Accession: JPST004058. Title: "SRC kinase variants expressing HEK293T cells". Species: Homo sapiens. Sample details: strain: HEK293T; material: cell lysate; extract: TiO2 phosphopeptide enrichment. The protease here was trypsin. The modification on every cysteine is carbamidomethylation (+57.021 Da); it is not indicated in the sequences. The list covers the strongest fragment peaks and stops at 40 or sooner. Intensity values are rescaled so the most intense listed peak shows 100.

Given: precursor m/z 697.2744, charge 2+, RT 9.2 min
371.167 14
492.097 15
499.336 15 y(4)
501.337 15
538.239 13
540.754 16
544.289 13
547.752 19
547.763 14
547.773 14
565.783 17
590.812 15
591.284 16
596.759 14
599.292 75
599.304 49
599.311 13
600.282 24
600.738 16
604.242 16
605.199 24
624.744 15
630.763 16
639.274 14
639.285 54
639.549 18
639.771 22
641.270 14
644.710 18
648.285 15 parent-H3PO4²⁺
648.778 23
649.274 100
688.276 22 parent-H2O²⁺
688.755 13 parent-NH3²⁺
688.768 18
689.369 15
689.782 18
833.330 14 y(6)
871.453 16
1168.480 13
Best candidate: NTEESS[Phospho]S[Phospho]PVRK - long shot, 25%; else NTEES[Phospho]SS[Phospho]PVRK - long shot, 15%; else NT[Phospho]EESSS[Phospho]PVRK - long shot, 10%
Localization is not certain.
Measured neutral mass: 1392.534 Da